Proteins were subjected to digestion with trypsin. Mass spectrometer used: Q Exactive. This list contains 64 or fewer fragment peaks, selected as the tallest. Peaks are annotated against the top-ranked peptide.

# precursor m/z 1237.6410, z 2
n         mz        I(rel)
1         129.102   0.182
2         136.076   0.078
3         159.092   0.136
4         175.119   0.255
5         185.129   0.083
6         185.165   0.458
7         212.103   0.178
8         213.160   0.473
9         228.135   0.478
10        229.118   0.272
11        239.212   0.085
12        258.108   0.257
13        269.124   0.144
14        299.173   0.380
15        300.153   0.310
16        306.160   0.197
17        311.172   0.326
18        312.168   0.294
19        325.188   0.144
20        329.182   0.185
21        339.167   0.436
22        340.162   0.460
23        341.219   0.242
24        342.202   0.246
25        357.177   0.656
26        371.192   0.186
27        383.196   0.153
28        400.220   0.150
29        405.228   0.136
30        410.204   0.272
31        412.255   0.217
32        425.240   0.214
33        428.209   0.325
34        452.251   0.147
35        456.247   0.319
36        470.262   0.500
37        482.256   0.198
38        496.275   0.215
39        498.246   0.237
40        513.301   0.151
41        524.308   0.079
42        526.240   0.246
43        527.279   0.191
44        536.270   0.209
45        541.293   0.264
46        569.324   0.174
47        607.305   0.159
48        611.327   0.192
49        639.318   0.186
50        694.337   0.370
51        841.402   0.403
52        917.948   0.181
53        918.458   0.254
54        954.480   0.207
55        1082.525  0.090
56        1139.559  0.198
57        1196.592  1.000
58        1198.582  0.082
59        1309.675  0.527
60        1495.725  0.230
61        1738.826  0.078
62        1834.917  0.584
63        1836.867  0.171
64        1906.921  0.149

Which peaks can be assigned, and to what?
{"y1+": 175.119, "y2+": 306.160, "y3+": 405.228, "y4+": 536.270, "y5+": 607.305, "y6+": 694.337, "y7+": 841.402, "y8+": 954.480, "y10+": 1139.559, "y11+": 1196.592, "y12+": 1309.675, "y18+": 1834.917, "y18++": 917.948, "b2+": 213.160, "b3+": 342.202, "b5+": 470.262, "b6+": 569.324, "b5-H2O+": 452.251, "a2+": 185.165, "internal PGG": 212.103, "internal AGV": 228.135, "internal VE": 229.118, "internal EAG": 258.108, "internal PGGG": 269.124, "internal GQL": 299.173, "internal VEA": 300.153, "internal GVAP": 325.188, "internal PGGGA": 340.162, "internal VEAG": 357.177, "internal PGGGAW": 526.240, "imm W": 159.092, "y18++ M+1": 918.458}

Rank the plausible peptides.
IVEAGVAPGGGAWLGGQLFSAMVMR
Confidence: very strong, 99%

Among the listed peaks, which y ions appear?
y1, y2, y3, y4, y5, y6, y7, y8, y10, y11, y12 and y18.